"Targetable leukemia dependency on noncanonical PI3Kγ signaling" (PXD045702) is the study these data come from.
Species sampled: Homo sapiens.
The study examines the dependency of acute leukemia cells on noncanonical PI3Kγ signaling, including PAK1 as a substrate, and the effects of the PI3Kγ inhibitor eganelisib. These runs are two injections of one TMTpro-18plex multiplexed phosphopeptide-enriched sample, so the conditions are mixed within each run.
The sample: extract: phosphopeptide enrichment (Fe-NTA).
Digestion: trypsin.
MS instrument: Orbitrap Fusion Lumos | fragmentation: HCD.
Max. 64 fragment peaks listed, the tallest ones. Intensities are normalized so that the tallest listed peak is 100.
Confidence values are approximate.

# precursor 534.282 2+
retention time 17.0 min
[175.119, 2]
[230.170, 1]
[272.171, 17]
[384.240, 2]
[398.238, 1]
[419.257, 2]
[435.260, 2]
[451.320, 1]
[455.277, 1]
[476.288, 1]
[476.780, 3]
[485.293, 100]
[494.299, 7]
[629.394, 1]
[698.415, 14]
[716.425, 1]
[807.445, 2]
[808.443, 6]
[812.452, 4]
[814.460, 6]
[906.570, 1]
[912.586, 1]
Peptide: (+304.21)-GGPLS(+79.97)PR
P(correct): 0.99
Mods: a TMTpro tag on the N-terminus and phosphorylation on S5; Share of listed intensity explained: 77%; Bond coverage: 4 of 6; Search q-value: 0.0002; From protein: Trinucleotide repeat-containing gene 18 protein (TNRC18, O15417); Species: Homo sapiens; Measured neutral mass: 1066.549 Da
Peak annotations: 175.119 y1; 272.171 y2; 419.257 b2; 629.394 b4; 698.415 b5-98; 485.293 prec-98^2